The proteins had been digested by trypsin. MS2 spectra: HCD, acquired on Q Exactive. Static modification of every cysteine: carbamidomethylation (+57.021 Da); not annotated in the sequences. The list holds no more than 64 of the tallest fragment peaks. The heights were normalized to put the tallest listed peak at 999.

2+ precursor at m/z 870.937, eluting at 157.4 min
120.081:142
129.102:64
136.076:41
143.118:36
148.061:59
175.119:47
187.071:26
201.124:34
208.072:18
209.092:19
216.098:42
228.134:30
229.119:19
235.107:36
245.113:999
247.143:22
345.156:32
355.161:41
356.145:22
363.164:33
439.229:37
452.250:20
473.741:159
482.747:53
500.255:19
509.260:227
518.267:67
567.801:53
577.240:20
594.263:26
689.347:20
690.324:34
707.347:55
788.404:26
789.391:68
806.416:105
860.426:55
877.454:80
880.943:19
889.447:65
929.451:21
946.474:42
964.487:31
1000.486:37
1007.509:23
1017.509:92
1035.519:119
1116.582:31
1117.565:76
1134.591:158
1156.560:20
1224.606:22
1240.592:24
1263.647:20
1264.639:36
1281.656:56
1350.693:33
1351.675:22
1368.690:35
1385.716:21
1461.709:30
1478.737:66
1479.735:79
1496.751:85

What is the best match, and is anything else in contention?
1. QVNHDLVASAVFSQPE (99%)

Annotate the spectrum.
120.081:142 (imm(F))
129.102:64 (?)
136.076:41 (?)
143.118:36 (?)
148.061:59 (y1)
175.119:47 (?)
187.071:26 (?)
201.124:34 (internal DL-28)
208.072:18 (?)
209.092:19 (?)
216.098:42 (internal SQ)
228.134:30 (b2)
229.119:19 (internal DL)
235.107:36 (internal FS)
245.113:999 (y2)
247.143:22 (internal VF)
345.156:32 (internal FSQ-18)
355.161:41 (y3-18)
356.145:22 (y3-17)
363.164:33 (internal FSQ)
439.229:37 (b8(2+))
452.250:20 (?)
473.741:159 (b9-18(2+))
482.747:53 (b9(2+))
500.255:19 (?)
509.260:227 (b10-18(2+))
518.267:67 (b10(2+))
567.801:53 (b11(2+))
577.240:20 (b5-17)
594.263:26 (b5)
689.347:20 (?)
690.324:34 (b6-17)
707.347:55 (b6)
788.404:26 (b7-18)
789.391:68 (b7-17)
806.416:105 (b7)
860.426:55 (b8-17)
877.454:80 (b8)
880.943:19 (?)
889.447:65 (?)
929.451:21 (?)
946.474:42 (b9-18)
964.487:31 (b9)
1000.486:37 (?)
1007.509:23 (?)
1017.509:92 (b10-18)
1035.519:119 (b10)
1116.582:31 (b11-18)
1117.565:76 (b11-17)
1134.591:158 (b11)
1156.560:20 (?)
1224.606:22 (?)
1240.592:24 (?)
1263.647:20 (b12-18)
1264.639:36 (b12-17)
1281.656:56 (b12)
1350.693:33 (b13-18)
1351.675:22 (b13-17)
1368.690:35 (b13)
1385.716:21 (?)
1461.709:30 (?)
1478.737:66 (b14-18)
1479.735:79 (b14-17)
1496.751:85 (b14)

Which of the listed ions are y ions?
y1 and y2.